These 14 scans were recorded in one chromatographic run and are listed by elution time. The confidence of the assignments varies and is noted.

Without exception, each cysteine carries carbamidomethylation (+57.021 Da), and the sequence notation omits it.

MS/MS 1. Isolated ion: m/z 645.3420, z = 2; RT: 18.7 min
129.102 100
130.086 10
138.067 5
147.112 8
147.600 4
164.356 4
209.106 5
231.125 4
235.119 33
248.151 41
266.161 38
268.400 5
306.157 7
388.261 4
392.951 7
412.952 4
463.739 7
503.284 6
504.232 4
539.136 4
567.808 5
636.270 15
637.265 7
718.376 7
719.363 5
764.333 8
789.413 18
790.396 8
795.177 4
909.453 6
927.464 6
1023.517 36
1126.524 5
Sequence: HKPHATNDQLK via the M+1 peak
Match probability: 0.99
Mods: none | Order not fixed by the main ion series: H1-K2, T6-N7, Q9-L10
Labelled peaks: 129.102 = y(1)-H2O, 130.086 = y(1)-NH3, 147.112 = y(1), 209.106 = int. HA, 235.119 = int. PH, 248.151 = b(2)-H2O, 266.161 = b(2), 306.157 = int. PHA, 388.261 = y(3), 463.739 = y(8)++, 503.284 = y(4), 567.808 = y(10)-NH3++, 718.376 = y(6), 789.413 = y(7), 909.453 = y(8)-NH3, 1023.517 = y(9)

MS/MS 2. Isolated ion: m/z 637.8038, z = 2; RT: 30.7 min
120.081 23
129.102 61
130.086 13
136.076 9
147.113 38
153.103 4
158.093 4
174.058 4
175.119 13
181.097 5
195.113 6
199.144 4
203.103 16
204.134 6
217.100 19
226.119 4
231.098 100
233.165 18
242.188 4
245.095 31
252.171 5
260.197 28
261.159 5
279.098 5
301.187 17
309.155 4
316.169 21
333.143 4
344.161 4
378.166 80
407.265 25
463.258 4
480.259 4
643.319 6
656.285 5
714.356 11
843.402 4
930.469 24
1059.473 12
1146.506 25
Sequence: KSESEAYASFR
Match probability: 0.99
Mods: none | Termini: one end was not made by the enzyme | Order not fixed by the main ion series: E3-S4, A8-F10
Labelled peaks: 120.081 = imm(F), 136.076 = imm(Y), 158.093 = y(1)-NH3, 175.119 = y(1), 480.259 = y(4), 643.319 = y(5), 714.356 = y(6), 843.402 = y(7), 1059.473 = y(9), 1146.506 = y(10)

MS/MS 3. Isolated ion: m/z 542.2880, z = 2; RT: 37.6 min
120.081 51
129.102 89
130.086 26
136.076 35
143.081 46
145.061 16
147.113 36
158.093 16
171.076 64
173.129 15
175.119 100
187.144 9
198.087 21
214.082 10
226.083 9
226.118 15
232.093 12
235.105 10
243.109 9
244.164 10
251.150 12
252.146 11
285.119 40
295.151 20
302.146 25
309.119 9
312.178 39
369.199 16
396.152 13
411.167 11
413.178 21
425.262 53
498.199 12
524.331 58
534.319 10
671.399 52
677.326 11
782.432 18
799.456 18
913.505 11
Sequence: [+26.0157]-SGNQFVLHR
Match probability: 0.85
Mods: an acetaldehyde adduct on the N-terminus | Order not fixed by the main ion series: S1-G2
Labelled peaks: 120.081 = imm(F), 143.081 = a(2), 158.093 = y(1)-NH3, 171.076 = b(2), 175.119 = y(1), 243.109 = int. NQ, 251.150 = int. LH, 285.119 = b(3), 295.151 = y(2)-NH3, 312.178 = y(2), 396.152 = b(4)-NH3, 413.178 = b(4), 425.262 = y(3), 524.331 = y(4), 671.399 = y(5), 782.432 = y(6)-NH3, 799.456 = y(6), 913.505 = y(7)

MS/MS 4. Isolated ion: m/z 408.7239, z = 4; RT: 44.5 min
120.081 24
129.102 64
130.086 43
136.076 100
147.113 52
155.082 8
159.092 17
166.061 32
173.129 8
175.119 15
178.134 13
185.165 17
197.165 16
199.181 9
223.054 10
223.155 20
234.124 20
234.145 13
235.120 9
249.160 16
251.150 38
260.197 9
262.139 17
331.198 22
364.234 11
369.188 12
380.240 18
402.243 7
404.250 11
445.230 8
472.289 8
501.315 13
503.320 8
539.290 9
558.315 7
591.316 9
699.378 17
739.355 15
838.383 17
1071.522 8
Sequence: VIIHPGWEPRDPSK via the M+1 peak
Match probability: 0.90
Mods: none | Order not fixed by the main ion series: V1-P5, G6-E8, P9-D11
Labelled peaks: 129.102 = y(1)-H2O, 130.086 = y(1)-NH3, 147.113 = y(1), 159.092 = imm(W), 185.165 = a(2), 234.145 = y(2), 331.198 = y(3), 364.234 = int. IIH, 369.188 = int. PRD, 699.378 = y(6), 1071.522 = y(9)

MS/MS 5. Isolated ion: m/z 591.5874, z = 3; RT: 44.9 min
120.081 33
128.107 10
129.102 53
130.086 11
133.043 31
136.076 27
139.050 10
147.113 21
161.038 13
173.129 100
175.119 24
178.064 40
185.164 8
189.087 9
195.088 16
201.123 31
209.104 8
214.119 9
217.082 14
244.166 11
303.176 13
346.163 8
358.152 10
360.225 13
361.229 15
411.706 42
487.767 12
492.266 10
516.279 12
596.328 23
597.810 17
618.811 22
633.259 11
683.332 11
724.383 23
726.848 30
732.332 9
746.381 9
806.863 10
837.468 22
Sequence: CCSESLVDRRPCFS
Match probability: 0.90
Mods: only the fixed ones | Termini: one end was not made by the enzyme | Order not fixed by the main ion series: S5-D8, R9-S14
Labelled peaks: 120.081 = imm(F), 133.043 = a(1), 411.706 = y(6)++, 618.811 = y(10)++, 683.332 = y(11)++, 726.848 = y(12)++, 806.863 = y(13)++

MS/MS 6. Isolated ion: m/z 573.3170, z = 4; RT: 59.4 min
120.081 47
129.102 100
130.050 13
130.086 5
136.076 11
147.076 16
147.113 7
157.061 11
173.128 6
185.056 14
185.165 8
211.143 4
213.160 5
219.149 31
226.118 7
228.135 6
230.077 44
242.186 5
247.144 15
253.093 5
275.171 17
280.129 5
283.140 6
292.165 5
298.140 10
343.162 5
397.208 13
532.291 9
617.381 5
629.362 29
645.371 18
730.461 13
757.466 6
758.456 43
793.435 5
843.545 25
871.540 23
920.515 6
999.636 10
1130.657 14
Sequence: NN[+0.9840]LVFVQTDKPIYKPGQTVK
Match probability: 0.45
Alternatives: N[+0.9840]NLVFVQTDKPIYKPGQTVK (0.45)
Labelled peaks, assuming the first: 120.081 = imm(F), 129.102 = y(1)-H2O, 130.086 = y(1)-NH3, 136.076 = imm(Y), 147.113 = y(1), 230.077 = b(2), 283.140 = int. PGQ, 343.162 = b(3), 629.362 = y(6), 793.435 = y(14)-NH3++, 920.515 = y(8), 1130.657 = y(10)

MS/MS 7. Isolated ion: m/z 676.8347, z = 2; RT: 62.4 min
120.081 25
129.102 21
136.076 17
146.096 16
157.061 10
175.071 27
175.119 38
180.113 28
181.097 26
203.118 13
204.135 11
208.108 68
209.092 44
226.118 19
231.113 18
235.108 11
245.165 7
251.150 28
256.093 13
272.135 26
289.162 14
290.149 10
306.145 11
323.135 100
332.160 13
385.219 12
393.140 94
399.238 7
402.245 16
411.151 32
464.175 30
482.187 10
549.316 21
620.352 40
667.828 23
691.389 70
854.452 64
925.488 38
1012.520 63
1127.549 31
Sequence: QPN[+0.9840]SAYAAFLNR
Match probability: 0.99
Mods: deamidation on N3 | Order not fixed by the main ion series: Q1-P2
Labelled peaks: 120.081 = imm(F), 136.076 = imm(Y), 175.119 = y(1), 208.108 = b(2)-H2O, 209.092 = b(2)-NH3, 226.118 = b(2), 235.108 = int. AY, 272.135 = y(2)-NH3, 289.162 = y(2), 290.149 = int. AAF, 306.145 = int. AYA, 323.135 = b(3)-H2O, 385.219 = y(3)-NH3, 402.245 = y(3), 411.151 = b(4)-NH3, 482.187 = b(5)-NH3, 549.316 = y(4), 620.352 = y(5), 667.828 = p-H2O++, 691.389 = y(6), 854.452 = y(7), 925.488 = y(8), 1012.520 = y(9), 1127.549 = y(10)

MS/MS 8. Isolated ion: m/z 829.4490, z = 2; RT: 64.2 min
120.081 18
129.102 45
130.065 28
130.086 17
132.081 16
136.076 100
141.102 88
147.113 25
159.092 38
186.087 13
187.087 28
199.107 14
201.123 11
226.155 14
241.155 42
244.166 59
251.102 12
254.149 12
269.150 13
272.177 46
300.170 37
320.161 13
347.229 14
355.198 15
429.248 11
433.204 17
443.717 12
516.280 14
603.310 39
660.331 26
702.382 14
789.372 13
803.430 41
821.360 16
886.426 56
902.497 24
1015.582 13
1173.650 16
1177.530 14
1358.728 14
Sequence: LWGQGTLVTVSSGQPK
Match probability: 0.99
Mods: none | Termini: one end was not made by the enzyme | Order not fixed by the main ion series: L1-W2, G3-Q4, G5-T6, G13-Q14
Labelled peaks: 129.102 = y(1)-H2O, 130.086 = y(1)-NH3, 147.113 = y(1), 159.092 = imm(W), 226.155 = y(2)-H2O, 244.166 = y(2), 272.177 = a(2), 300.170 = b(2), 355.198 = y(3)-NH3, 429.248 = y(4), 516.280 = y(5), 603.310 = y(6), 702.382 = y(7), 803.430 = y(8), 902.497 = y(9), 1015.582 = y(10), 1173.650 = y(12), 1358.728 = y(14)

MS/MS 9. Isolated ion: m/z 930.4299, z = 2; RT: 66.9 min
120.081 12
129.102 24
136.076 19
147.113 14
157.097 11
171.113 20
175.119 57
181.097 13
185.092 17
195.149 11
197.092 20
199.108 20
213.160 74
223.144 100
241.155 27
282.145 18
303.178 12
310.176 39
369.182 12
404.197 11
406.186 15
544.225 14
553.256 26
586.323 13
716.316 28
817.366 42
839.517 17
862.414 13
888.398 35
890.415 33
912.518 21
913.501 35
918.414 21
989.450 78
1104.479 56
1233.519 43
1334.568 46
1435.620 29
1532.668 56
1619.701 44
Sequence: [+26.0157]-ITSPTTEDTATYFCAR
Match probability: 0.85
Mods: an acetaldehyde adduct on the N-terminus | Order not fixed by the main ion series: I1-T2, C14-A15
Labelled peaks: 120.081 = imm(F), 136.076 = imm(Y), 157.097 = int. SP-CO, 171.113 = int. PT-CO, 175.119 = y(1), 181.097 = int. PT-H2O, 185.092 = int. SP, 199.108 = int. PT, 213.160 = a(2), 223.144 = b(2)-H2O, 241.155 = b(2), 310.176 = b(3)-H2O, 406.186 = y(3), 544.225 = y(9)-NH3++, 553.256 = y(4), 716.316 = y(5), 817.366 = y(6), 888.398 = y(7), 989.450 = y(8), 1104.479 = y(9), 1233.519 = y(10), 1334.568 = y(11), 1435.620 = y(12), 1532.668 = y(13), 1619.701 = y(14)

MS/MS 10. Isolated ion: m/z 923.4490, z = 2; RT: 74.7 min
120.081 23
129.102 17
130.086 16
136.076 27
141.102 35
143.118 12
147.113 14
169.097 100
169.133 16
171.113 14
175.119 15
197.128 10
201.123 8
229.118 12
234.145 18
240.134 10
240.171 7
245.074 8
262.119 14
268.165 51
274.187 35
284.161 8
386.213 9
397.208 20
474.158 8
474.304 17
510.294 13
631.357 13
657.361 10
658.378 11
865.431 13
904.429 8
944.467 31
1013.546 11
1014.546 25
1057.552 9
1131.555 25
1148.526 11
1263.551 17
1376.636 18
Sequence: TTPAVLDSD[-18.0106]GSYFLYSK
Match probability: 0.40
Alternatives: TTPAVLDS[-18.0106]DGSYFLYSK (0.20); TTPAVLDSDGS[-18.0106]YFLYSK (0.20)
Labelled peaks, assuming the first: 120.081 = imm(F), 129.102 = y(1)-H2O, 130.086 = y(1)-NH3, 136.076 = imm(Y), 147.113 = y(1), 234.145 = y(2), 268.165 = int. PAV, 397.208 = y(3), 510.294 = y(4), 657.361 = y(5), 1148.526 = y(10), 1263.551 = y(11), 1376.636 = y(12)

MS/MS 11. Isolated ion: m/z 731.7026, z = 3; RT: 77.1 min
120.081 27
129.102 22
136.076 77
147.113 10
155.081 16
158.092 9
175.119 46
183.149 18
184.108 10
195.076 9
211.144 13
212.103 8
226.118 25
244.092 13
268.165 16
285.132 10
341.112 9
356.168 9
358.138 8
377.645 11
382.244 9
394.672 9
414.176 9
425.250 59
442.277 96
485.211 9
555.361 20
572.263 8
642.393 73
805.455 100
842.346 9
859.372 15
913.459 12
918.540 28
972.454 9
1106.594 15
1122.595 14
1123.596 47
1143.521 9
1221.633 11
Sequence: NPYEFHAINGMIYSLPGLR via the M+1 peak
Match probability: 0.95
Mods: none | Order not fixed by the main ion series: N1-P2, Y3-H6, P16-L18
Labelled peaks: 120.081 = imm(F), 136.076 = imm(Y), 155.081 = int. PG, 158.092 = y(1)-NH3, 175.119 = y(1), 183.149 = int. LP-CO, 184.108 = a(2), 195.076 = b(2)-NH3, 211.144 = int. LP, 212.103 = b(2), 268.165 = int. LPG, 285.132 = int. FH, 356.168 = int. FHA, 358.138 = b(3)-NH3, 394.672 = b(6)++, 414.176 = int. EFH, 425.250 = y(4)-NH3, 442.277 = y(4), 485.211 = int. EFHA, 555.361 = y(5), 572.263 = b(10)++, 642.393 = y(6), 805.455 = y(7), 842.346 = b(7)-NH3, 859.372 = b(7), 918.540 = y(8), 972.454 = b(8), 1106.594 = y(10), 1143.521 = b(10)

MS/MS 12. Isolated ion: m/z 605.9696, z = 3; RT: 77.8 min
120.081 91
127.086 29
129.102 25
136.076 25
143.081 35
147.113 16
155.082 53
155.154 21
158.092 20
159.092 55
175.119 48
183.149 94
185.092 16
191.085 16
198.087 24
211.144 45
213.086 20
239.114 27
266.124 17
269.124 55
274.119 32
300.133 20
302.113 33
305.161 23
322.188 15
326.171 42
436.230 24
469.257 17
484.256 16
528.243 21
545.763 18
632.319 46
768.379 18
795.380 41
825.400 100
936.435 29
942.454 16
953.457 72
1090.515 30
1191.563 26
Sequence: [+26.0157]-IADWLTHQGGFQGGFR
Match probability: 0.85
Mods: an acetaldehyde adduct on the N-terminus | Order not fixed by the main ion series: I1-A2, W4-L5, G10-Q12
Labelled peaks: 120.081 = imm(F), 158.092 = y(1)-NH3, 159.092 = imm(W), 175.119 = y(1), 183.149 = a(2), 211.144 = b(2), 239.114 = int. TH, 266.124 = int. HQ, 274.119 = int. DW-CO, 302.113 = int. DW, 305.161 = y(2)-NH3, 322.188 = y(2), 326.171 = b(3), 436.230 = y(4), 545.763 = y(10)++, 768.379 = y(7), 825.400 = y(8), 936.435 = y(9)-NH3, 953.457 = y(9), 1090.515 = y(10), 1191.563 = y(11)

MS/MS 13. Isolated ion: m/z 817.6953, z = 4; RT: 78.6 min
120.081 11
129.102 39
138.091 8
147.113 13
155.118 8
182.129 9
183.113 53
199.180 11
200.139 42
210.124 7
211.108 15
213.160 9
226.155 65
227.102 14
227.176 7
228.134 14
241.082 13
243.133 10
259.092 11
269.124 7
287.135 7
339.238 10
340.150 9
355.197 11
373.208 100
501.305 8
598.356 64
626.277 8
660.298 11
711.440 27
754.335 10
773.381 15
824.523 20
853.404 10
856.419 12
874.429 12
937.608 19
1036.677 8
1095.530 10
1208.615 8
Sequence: QVEEGTQVLELPFKGDDITMVLILPKPEK via the M+1 peak
Match probability: 0.90
Mods: none | Order not fixed by the main ion series: Q1-V2, E3-M20, P27-E28
Labelled peaks: 120.081 = imm(F), 129.102 = y(1)-H2O, 147.113 = y(1), 199.180 = int. LI-CO, 200.139 = a(2), 210.124 = b(2)-H2O, 211.108 = b(2)-NH3, 213.160 = int. VL, 226.155 = int. PK, 227.102 = int. PE, 227.176 = int. LI, 228.134 = b(2), 241.082 = int. EE-H2O, 243.133 = int. LE, 259.092 = int. EE, 269.124 = int. GTQ-H2O, 287.135 = int. GTQ, 339.238 = int. LPK, 340.150 = b(3)-NH3, 355.197 = y(3)-H2O, 373.208 = y(3), 501.305 = y(4), 598.356 = y(5), 626.277 = b(6)-H2O, 660.298 = int. PFKGDD, 711.440 = y(6), 754.335 = b(7)-H2O, 824.523 = y(7), 853.404 = b(8)-H2O, 937.608 = y(8), 1036.677 = y(9), 1095.530 = b(10)-H2O, 1208.615 = b(11)-H2O

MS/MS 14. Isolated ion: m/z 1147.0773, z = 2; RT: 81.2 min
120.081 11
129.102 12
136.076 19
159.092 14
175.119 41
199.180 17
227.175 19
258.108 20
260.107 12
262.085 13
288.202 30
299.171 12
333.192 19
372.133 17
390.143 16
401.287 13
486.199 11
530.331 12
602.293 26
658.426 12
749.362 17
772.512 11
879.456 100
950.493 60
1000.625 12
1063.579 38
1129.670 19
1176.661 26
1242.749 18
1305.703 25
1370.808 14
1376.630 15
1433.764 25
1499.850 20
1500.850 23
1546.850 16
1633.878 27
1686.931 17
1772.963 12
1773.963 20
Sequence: CTQESWEQLEEVLKELIR via the M+3 peak
Match probability: 0.60
Alternatives: CTQESWEQ[+0.9840]LEEVLKELIR via the M+2 peak (0.30)
Labelled peaks, assuming the first: 159.092 = imm(W), 175.119 = y(1), 262.085 = b(2), 288.202 = y(2), 372.133 = b(3)-H2O, 390.143 = b(3), 401.287 = y(3), 530.331 = y(4), 658.426 = y(5)
Another precursor seems to contribute: IGDNMQSLQELLAPYTTELR/2 at m/z 1146.58, with 879.456 = y(7), 950.493 = y(8), 1063.579 = y(9), 1176.661 = y(10), 1305.703 = y(11), 1433.764 = y(12), 1546.850 = y(13), 1633.878 = y(14)

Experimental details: The peptides result from digestion with trypsin. The spectra were recorded on Q Exactive.